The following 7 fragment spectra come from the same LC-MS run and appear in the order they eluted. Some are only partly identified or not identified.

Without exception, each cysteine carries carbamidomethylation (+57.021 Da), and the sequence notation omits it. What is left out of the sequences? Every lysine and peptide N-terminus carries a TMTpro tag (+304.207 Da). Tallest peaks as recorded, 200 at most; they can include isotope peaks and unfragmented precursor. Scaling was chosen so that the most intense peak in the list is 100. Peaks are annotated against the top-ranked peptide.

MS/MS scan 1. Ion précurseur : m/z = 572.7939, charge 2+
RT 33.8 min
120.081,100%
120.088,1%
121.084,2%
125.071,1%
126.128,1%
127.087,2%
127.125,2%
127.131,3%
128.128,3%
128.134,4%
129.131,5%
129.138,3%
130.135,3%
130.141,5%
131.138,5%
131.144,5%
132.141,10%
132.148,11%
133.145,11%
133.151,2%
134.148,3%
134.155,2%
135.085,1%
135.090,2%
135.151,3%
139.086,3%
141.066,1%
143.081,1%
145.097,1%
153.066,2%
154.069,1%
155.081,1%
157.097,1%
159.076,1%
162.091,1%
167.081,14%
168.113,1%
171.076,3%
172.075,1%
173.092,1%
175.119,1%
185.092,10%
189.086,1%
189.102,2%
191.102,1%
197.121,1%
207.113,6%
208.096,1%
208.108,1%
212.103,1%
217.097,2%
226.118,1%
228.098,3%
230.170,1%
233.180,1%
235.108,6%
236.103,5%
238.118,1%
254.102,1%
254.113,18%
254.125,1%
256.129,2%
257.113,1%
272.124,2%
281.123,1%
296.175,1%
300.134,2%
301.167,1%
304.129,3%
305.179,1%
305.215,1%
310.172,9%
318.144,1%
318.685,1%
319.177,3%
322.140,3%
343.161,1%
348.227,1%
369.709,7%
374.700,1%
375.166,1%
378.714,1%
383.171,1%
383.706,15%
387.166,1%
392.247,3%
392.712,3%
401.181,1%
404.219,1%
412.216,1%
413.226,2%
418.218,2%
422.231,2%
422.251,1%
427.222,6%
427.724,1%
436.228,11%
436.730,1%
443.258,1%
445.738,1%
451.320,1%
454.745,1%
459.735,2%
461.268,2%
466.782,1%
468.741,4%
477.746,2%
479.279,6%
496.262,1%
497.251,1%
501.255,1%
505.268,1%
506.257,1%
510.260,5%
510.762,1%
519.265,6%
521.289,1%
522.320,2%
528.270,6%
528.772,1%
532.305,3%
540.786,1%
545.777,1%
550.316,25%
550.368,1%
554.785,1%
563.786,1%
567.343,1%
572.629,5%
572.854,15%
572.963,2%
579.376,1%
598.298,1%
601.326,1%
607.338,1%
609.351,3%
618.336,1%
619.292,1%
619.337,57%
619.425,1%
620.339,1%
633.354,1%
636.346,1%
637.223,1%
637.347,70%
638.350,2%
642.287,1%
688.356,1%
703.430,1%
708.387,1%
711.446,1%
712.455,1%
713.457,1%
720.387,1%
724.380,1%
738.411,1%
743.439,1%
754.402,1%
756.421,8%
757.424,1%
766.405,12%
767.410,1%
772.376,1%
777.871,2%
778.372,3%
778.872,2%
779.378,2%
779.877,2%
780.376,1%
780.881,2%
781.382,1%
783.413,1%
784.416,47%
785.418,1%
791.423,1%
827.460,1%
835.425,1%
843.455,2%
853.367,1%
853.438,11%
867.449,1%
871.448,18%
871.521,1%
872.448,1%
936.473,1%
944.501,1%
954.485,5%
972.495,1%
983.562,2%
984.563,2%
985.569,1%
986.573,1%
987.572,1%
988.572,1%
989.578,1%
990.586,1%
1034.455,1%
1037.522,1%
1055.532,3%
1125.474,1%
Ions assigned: no ion series assigned
Sequences that fit: no reliable match

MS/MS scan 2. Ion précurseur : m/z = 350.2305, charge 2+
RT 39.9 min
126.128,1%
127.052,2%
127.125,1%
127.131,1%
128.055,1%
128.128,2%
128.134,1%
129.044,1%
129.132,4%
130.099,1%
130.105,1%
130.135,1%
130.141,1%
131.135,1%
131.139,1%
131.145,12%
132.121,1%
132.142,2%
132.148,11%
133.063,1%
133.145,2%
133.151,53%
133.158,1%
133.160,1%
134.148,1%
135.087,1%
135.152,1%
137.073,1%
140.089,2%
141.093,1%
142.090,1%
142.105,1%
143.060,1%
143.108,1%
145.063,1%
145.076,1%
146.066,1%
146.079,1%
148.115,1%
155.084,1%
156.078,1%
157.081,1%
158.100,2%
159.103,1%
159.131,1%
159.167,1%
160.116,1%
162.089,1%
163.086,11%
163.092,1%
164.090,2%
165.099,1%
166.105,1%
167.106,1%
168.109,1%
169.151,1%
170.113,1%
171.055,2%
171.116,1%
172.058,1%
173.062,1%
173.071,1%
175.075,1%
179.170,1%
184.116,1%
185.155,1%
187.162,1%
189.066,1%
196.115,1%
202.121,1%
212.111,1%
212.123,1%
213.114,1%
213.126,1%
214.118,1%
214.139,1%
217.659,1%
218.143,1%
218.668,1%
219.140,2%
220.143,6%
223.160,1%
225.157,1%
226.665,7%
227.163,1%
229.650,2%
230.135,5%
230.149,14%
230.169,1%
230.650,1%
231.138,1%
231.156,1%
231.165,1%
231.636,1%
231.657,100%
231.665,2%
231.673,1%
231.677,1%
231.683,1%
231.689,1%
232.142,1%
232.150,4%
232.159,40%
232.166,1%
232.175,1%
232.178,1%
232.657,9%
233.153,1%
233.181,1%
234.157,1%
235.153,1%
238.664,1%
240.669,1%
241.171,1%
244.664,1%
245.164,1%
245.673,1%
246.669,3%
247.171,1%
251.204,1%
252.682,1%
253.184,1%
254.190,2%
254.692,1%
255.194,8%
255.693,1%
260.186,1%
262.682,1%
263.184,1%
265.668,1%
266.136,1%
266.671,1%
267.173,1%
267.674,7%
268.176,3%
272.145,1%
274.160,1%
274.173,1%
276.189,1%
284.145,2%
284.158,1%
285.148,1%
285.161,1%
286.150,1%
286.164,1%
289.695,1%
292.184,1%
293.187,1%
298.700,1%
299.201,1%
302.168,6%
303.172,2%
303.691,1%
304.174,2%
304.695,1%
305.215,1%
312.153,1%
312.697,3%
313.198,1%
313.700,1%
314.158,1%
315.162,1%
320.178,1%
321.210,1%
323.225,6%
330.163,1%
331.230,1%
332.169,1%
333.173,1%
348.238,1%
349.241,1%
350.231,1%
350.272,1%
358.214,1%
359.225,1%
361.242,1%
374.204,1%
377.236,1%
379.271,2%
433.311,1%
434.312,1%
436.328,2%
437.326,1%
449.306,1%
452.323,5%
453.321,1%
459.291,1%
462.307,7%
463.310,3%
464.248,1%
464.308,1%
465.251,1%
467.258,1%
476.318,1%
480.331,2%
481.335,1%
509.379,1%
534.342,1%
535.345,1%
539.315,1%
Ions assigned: no ion series assigned
Sequences that fit: unassigned

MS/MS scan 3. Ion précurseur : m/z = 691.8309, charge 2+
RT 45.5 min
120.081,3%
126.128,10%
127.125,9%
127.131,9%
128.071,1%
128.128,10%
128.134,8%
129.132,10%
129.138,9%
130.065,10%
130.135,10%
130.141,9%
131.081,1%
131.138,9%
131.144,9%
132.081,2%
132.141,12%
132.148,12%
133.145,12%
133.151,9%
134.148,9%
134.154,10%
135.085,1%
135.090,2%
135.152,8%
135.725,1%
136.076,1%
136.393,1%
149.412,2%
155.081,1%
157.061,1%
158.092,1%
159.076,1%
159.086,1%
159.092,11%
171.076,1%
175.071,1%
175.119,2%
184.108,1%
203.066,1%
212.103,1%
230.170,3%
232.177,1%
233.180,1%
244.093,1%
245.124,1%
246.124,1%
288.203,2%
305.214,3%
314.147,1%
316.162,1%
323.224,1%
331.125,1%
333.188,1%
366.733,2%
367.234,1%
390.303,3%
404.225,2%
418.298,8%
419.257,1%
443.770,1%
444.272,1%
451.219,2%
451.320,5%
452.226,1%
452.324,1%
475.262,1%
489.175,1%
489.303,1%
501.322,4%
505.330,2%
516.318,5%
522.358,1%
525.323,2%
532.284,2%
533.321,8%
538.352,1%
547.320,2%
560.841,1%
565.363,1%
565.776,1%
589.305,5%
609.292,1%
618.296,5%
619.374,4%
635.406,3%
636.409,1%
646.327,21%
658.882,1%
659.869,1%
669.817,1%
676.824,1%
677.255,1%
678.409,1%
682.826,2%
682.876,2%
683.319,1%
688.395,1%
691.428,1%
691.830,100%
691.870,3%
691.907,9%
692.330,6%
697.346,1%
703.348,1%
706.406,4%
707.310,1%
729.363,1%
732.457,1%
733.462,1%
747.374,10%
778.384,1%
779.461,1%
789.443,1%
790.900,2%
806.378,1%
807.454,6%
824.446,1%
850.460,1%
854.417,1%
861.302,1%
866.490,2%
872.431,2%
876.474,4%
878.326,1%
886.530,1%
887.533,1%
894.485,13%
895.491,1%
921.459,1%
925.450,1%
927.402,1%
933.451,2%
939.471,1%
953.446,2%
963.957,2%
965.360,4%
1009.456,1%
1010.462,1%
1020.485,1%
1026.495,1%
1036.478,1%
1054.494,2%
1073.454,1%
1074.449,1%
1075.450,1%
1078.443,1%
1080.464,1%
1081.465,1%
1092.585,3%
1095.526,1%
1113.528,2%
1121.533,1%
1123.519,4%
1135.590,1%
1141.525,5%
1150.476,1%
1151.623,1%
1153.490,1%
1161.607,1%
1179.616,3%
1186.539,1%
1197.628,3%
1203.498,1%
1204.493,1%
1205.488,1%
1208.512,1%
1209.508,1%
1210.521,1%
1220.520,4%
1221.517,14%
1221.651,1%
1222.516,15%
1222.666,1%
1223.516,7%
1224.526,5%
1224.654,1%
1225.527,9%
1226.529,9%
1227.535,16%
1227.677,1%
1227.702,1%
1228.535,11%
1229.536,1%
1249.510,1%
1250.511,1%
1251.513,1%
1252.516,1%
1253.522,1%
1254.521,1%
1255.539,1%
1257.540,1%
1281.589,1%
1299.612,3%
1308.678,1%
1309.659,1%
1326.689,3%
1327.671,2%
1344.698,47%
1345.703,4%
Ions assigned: no ion series assigned
Sequences that fit: not identified

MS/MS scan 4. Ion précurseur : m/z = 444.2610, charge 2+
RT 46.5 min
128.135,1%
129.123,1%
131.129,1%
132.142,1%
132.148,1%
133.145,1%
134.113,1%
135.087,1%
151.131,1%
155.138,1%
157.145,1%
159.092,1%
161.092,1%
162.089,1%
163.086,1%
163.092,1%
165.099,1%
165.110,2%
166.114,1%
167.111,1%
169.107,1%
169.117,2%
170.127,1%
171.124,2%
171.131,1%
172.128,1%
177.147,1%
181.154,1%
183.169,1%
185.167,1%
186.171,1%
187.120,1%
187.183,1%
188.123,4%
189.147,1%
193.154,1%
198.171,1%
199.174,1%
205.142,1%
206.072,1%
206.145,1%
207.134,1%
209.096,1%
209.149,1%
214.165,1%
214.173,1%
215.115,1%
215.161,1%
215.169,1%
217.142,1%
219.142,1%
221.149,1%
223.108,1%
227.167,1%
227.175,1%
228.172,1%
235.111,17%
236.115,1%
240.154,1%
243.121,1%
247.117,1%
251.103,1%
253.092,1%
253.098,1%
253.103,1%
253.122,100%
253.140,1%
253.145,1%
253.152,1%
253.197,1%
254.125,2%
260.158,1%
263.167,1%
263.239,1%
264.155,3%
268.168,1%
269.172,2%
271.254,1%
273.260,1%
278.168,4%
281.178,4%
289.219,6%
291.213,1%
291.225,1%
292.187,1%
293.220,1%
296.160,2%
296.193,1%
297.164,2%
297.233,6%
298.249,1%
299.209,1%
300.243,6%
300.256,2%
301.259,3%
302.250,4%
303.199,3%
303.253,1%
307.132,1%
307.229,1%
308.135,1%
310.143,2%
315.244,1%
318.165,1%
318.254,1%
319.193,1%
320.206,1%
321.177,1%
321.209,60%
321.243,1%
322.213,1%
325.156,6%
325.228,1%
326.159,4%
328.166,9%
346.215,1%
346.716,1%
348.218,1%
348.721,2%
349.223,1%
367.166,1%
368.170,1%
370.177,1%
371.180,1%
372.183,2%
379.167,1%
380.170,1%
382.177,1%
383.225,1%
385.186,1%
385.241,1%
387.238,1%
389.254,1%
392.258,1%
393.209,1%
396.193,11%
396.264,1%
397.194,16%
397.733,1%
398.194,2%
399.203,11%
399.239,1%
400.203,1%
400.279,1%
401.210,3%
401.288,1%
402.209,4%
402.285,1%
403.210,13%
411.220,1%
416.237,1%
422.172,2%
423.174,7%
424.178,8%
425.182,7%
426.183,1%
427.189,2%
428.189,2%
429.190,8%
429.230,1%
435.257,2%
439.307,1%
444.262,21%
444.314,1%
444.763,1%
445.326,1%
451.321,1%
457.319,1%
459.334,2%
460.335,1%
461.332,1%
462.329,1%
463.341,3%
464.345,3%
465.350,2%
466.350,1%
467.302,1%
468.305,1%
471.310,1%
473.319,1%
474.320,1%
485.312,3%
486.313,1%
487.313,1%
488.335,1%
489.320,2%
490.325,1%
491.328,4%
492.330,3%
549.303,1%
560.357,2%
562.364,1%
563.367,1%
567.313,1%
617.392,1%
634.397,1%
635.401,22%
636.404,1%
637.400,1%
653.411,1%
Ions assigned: no ion series assigned
Sequences that fit: no peptide assigned

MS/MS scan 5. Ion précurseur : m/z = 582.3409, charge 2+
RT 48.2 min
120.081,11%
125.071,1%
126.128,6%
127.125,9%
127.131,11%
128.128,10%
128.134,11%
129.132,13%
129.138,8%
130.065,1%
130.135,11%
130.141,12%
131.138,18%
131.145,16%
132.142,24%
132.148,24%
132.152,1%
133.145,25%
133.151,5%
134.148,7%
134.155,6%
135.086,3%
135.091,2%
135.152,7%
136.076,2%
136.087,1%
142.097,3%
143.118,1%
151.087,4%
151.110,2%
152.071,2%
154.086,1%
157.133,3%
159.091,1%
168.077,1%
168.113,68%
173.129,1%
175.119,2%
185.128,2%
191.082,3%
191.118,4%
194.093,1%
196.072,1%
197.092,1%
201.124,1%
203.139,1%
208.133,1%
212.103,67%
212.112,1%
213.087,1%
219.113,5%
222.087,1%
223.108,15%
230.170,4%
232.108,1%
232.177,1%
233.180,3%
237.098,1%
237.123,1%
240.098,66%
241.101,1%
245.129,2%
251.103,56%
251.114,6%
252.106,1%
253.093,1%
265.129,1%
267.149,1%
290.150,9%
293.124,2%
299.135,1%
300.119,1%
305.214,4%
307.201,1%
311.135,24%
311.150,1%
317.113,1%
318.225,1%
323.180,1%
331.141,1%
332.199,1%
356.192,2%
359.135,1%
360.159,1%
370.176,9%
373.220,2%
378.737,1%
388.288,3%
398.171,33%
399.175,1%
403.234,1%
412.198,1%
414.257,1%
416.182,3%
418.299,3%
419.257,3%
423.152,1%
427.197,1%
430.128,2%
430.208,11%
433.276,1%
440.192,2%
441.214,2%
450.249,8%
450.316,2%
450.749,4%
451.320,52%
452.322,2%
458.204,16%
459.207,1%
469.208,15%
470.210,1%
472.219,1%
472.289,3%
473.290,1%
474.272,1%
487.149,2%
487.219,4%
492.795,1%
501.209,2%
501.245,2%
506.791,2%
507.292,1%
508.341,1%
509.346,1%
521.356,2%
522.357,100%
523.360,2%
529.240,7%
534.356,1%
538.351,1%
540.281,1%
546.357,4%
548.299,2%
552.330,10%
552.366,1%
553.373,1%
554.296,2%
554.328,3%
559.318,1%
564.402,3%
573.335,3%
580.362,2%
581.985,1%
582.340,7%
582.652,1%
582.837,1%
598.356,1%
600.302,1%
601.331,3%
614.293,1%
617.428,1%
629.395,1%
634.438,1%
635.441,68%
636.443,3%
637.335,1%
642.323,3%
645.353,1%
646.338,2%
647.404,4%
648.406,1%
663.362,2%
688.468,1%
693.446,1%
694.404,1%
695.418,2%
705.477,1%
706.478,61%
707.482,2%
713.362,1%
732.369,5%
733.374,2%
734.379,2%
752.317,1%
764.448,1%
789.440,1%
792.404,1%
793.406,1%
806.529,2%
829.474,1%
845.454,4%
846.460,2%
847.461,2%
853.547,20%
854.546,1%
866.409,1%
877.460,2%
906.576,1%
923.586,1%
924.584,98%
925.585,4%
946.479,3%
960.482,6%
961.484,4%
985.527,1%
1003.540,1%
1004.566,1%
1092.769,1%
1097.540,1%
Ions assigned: no ion series assigned
Sequences that fit: unknown
Several fragments fit a peptide of similar m/z: LQTHDIMEVPTR [z=3] - y1 175.119, y3 373.220, y4 472.289, b2 546.357, y5 601.331, b3 647.404, y6 732.369, y7 845.454, y8 960.482, y9 1097.540

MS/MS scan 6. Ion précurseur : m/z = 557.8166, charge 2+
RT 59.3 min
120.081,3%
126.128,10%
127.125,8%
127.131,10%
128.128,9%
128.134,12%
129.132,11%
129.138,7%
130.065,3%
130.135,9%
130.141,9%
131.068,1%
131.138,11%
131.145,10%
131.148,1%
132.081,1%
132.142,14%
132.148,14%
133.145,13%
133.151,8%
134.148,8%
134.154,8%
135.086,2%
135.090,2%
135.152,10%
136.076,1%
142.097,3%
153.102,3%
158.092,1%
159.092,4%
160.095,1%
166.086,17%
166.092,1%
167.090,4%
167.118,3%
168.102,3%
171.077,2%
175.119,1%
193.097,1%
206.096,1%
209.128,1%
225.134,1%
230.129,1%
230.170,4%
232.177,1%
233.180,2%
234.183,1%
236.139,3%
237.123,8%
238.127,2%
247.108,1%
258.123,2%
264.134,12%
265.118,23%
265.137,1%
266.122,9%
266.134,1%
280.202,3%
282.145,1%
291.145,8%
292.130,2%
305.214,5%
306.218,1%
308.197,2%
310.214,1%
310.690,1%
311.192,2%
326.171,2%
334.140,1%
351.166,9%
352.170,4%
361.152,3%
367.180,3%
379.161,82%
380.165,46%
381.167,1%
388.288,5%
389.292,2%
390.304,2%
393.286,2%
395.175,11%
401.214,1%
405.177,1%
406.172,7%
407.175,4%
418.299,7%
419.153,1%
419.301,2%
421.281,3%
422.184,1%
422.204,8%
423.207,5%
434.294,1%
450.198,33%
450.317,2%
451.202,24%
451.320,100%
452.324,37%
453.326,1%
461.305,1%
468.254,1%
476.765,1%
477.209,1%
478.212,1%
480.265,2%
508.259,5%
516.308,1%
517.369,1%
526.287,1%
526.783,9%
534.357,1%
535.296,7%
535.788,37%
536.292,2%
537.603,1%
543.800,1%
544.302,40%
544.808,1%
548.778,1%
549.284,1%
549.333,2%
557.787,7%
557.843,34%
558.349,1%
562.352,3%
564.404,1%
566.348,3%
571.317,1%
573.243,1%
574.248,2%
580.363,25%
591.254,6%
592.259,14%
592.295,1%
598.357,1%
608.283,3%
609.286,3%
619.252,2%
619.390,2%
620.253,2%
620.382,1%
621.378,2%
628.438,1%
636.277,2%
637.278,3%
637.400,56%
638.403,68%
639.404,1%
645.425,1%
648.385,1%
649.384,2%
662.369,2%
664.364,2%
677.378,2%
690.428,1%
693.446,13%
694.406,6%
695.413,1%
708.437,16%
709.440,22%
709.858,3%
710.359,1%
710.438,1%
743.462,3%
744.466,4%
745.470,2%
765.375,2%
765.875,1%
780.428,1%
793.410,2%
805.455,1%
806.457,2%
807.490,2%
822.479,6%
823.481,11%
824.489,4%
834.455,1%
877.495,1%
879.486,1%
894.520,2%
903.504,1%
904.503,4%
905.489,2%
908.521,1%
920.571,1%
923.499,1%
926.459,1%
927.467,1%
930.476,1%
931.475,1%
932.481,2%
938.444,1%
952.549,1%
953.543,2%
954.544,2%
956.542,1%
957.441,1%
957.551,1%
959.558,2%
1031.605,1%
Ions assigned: no ion series assigned
Sequences that fit: no confident match

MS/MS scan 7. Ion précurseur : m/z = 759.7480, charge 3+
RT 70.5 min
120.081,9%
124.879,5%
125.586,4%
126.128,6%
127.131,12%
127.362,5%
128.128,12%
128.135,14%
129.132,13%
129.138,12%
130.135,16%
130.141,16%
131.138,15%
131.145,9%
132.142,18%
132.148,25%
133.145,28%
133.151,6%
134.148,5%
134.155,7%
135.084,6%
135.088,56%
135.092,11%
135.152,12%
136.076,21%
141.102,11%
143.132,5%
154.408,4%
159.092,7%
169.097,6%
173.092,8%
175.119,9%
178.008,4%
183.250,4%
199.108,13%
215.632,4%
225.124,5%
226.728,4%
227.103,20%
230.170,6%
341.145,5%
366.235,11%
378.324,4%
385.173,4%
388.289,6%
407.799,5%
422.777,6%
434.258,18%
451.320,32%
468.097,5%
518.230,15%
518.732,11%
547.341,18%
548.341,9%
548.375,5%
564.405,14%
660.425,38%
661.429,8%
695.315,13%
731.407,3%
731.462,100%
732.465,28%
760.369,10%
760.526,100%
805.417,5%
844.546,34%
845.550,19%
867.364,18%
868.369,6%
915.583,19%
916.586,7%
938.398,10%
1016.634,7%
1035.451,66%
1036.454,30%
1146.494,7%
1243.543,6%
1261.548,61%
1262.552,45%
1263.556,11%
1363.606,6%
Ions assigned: no ion series assigned
Sequences that fit: unknown

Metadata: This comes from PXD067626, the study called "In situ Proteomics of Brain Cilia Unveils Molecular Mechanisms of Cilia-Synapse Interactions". Species of origin: Mus musculus. Digestion protease: trypsin. Precursors were fragmented using HCD.